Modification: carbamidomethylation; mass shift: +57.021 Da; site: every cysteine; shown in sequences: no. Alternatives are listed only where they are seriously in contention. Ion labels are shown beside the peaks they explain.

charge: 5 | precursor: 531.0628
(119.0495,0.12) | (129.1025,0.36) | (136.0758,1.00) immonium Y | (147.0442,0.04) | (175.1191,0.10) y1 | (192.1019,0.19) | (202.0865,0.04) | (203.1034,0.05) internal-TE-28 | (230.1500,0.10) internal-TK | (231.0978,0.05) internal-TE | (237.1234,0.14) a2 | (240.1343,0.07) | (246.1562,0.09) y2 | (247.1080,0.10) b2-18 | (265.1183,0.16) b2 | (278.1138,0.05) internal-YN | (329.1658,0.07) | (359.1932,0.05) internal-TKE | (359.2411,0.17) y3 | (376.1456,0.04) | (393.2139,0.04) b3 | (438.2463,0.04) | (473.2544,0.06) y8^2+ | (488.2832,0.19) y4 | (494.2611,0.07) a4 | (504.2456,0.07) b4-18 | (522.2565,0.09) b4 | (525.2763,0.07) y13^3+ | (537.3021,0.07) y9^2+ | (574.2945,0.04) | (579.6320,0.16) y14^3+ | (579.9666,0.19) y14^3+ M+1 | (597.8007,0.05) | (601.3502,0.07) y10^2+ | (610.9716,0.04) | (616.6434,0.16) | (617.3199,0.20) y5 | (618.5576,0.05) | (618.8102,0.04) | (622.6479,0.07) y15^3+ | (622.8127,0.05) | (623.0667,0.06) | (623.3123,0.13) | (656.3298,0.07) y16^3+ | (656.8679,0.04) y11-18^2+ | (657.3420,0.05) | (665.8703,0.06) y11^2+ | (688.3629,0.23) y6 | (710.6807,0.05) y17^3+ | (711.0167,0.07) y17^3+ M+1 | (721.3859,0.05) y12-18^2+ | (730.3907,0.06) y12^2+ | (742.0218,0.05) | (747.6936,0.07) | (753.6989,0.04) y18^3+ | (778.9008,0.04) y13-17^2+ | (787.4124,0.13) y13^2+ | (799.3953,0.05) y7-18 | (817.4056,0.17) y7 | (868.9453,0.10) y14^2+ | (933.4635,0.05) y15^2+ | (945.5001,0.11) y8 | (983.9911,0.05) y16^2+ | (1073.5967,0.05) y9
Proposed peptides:
1. YTKEYTEYNEEKKKEAEELAR: secure, 99%
Source protein: STAM-binding protein (STAMBP, O95630) | Taxon: Homo sapiens | Stretches of unproven order: Y1-T2

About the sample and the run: This one is from Homo sapiens. Proteins were subjected to digestion with trypsin. Spectra were acquired by HCD fragmentation.